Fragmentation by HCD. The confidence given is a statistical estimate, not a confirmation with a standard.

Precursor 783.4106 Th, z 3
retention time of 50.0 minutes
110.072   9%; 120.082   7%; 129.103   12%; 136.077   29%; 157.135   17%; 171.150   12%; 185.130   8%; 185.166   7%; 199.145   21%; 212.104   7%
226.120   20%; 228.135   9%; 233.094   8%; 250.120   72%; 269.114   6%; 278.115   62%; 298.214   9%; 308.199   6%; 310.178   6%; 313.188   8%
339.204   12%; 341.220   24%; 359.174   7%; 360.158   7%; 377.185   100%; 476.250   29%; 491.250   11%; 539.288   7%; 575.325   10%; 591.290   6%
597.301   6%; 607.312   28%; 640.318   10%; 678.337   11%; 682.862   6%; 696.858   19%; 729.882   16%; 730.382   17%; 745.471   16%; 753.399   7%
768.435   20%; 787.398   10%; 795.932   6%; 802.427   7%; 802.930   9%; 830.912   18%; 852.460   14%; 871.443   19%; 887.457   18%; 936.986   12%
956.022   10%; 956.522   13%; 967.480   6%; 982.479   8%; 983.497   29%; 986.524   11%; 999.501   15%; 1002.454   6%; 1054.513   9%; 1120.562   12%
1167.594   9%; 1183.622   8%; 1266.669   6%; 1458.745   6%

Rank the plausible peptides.
- NYVVVLSDGPALHPAHAPQISY: secure

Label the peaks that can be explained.
b3	377.185
a2	250.120
b2	278.115
y9	983.497
immonium Y	136.077
b4	476.250
y5	607.312
int VV	199.145
int PQ	226.120
y16^2+	830.912
y17^2+	887.457
int AL-28	157.135
y14^2+ isotope	730.382
y14^2+	729.882
int VV-28	171.150
y10	1120.562
y18^2+	936.986
int PQI	339.204
y19^2+	986.524
b5	575.325
y15^2+	787.398
immonium H	110.072
int VVV	298.214
int AL	185.130
b3-17	360.158
b3-18	359.174
y2	269.114
y14	1458.745